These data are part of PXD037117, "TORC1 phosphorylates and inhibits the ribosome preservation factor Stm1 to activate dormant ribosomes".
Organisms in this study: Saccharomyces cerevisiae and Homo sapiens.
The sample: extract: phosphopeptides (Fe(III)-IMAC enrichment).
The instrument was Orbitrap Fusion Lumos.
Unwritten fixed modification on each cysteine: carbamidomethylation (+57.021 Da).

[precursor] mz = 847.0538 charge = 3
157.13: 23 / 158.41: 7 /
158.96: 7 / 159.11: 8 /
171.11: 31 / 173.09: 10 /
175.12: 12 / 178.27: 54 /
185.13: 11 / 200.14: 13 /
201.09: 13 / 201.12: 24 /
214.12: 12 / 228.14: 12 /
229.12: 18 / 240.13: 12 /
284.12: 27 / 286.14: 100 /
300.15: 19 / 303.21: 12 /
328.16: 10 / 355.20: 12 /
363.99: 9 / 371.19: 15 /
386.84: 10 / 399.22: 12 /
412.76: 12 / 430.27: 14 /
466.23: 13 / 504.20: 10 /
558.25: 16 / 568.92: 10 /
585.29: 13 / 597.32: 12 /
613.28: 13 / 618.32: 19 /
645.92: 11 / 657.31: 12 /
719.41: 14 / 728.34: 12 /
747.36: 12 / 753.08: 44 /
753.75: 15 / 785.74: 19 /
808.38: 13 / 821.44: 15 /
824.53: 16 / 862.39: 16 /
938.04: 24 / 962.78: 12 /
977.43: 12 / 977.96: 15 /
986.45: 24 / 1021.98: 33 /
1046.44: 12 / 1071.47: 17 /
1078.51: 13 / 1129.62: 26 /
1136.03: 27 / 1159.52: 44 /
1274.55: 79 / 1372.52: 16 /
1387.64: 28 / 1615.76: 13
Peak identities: 175.12 -> y1, 303.21 -> y2, 618.32 -> y5, 747.36 -> y6, 862.39 -> y7, 1372.52 -> y11, 171.11 -> b2, 286.14 -> b3, 399.22 -> b4, 728.34 -> b7, 1046.44 -> y9-H3PO4, 1159.52 -> y10-H3PO4, 1274.55 -> y11-H3PO4, 1387.64 -> y12-H3PO4, 986.45 -> y17-H3PO4²⁺, 1021.98 -> y18-H3PO4²⁺, 1136.03 -> y20-H3PO4²⁺, 157.13 -> LA-CO internal, 173.09 -> AE-CO internal, 185.13 -> LA internal, 200.14 -> NL-CO internal, 201.09 -> AE internal, 201.12 -> DL-CO internal, 214.12 -> VN internal, 228.14 -> NL internal, 229.12 -> DL internal, 300.15 -> DLA internal
Top hit: AVDLAEEVNLIDLS[+79.9663]DDEGEEKR
Match confidence: 0.99
Lower-ranked matches: nothing close
Modifications: phosphorylation on S14
Calculated monoisotopic mass: 2538.1374 Da
Explained intensity: 53%
Backbone bonds with an ion: 10 of 21
Neutral mass: 2538.140 Da
Order not shown by the fragments: A1-V2, A5-E7, V8-I11, D12-D15, G18-E20